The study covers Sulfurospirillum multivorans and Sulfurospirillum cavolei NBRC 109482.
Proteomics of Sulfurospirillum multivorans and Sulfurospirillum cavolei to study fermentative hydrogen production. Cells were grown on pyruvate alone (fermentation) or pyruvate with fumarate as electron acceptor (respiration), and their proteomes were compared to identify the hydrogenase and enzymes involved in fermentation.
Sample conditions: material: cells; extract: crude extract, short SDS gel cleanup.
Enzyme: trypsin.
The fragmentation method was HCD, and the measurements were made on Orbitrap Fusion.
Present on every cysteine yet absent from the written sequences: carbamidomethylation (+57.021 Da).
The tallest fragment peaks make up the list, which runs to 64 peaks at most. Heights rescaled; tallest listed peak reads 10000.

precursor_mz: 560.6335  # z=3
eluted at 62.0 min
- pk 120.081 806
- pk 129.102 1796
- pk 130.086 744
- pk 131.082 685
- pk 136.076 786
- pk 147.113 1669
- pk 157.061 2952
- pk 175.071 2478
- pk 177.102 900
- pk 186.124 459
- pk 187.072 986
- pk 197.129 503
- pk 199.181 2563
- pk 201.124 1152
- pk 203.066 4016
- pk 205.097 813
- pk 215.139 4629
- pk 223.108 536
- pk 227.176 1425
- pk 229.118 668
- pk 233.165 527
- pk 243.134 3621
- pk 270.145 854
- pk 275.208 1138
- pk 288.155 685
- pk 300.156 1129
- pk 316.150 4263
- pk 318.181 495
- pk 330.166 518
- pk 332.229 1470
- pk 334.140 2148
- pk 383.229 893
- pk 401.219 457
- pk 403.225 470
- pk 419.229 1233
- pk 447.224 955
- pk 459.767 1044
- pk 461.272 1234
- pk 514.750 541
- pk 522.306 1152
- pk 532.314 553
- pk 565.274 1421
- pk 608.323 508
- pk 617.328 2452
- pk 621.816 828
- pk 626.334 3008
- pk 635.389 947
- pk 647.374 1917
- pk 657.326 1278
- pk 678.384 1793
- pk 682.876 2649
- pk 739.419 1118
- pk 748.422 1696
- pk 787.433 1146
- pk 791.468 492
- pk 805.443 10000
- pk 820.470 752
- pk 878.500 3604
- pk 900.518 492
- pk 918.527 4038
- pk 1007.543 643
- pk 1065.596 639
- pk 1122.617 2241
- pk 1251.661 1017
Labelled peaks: 147.113 (y1), 275.208 (y2), 332.229 (y3), 461.272 (y4), 647.374 (y6), 748.422 (y7), 805.443 (y8), 403.225 (y8++), 918.527 (y9), 459.767 (y9++), 1065.596 (y10), 1122.617 (y11), 1251.661 (y12), 626.334 (y12++), 682.876 (y13++), 739.419 (y14++), 203.066 (b2), 316.150 (b3), 129.102 (y1-H2O), 130.086 (y1-NH3), 787.433 (y8-H2O), 900.518 (y9-H2O), 617.328 (y12-H2O++), 175.071 (a2), 288.155 (a3), 177.102 (int. GF-CO), 186.124 (int. GK), 187.072 (int. EG), 199.181 (int. LL-CO), 201.124 (int. DL-CO), 205.097 (int. GF), 215.139 (int. LE-CO), 227.176 (int. LL), 229.118 (int. DL), 243.134 (int. LE), 300.156 (int. LEG), 318.181 (int. GFL), 334.140 (int. EGF), 419.229 (int. FLGT), 447.224 (int. LEGF), 120.081 (imm(F))
Rank 1: SDLLEGFLGTSVEGKK
Confidence in the match: 99%
Chemical formula: C74H122N18O26
Error: +0.5 ppm
Bond coverage: 13 of 15
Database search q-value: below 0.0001
Organism: Sulfurospirillum multivorans
Observed mass: 1678.879 Da
Stretches of unproven order: S1-D2, S11-V12